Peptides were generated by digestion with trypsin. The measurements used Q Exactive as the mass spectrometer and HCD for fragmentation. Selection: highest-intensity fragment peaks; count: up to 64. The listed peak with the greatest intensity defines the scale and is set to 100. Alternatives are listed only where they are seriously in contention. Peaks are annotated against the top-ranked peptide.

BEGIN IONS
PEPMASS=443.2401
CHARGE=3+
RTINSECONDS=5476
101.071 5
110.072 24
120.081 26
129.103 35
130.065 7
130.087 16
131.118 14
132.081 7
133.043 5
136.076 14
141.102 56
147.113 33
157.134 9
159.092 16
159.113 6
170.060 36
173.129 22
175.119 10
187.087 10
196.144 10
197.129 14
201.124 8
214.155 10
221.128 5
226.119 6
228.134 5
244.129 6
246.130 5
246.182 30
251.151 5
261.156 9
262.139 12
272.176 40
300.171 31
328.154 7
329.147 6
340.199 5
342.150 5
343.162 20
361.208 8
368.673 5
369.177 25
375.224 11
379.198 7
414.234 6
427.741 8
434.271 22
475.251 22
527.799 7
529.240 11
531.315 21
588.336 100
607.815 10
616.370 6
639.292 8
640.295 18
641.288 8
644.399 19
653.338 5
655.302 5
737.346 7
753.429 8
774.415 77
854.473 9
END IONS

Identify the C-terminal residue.
That is lysine (K).

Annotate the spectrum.
129.10 y1-H2O, 147.11 y1, 300.17 y5-NH3²⁺, 110.07 immonium H, 130.09 y1-NH3, 607.82 y10²⁺, 261.16 y2, 854.47 y7, 753.43 y6, 427.74 y7²⁺, 527.80 y9²⁺, 616.37 y5, 244.13 y2-NH3, 246.13 a2, 133.04 immonium C(cam)

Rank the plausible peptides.
LC(+57.02)SITHELLNK
Estimated probability: 99%

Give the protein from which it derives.
Tetratricopeptide repeat and ankyrin repeat containing 1 (TRANK1, A0A8V0YQJ5, Gallus gallus), residues 2203 to 2213.

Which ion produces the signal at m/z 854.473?
Ion y7 is the peak at m/z 854.473: the last 7 residues (THELLNK), charge 1+.

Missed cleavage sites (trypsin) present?
None were missed.

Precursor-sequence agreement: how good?
Compared with the calculated m/z (443.2395), the error amounts to +1.4 ppm.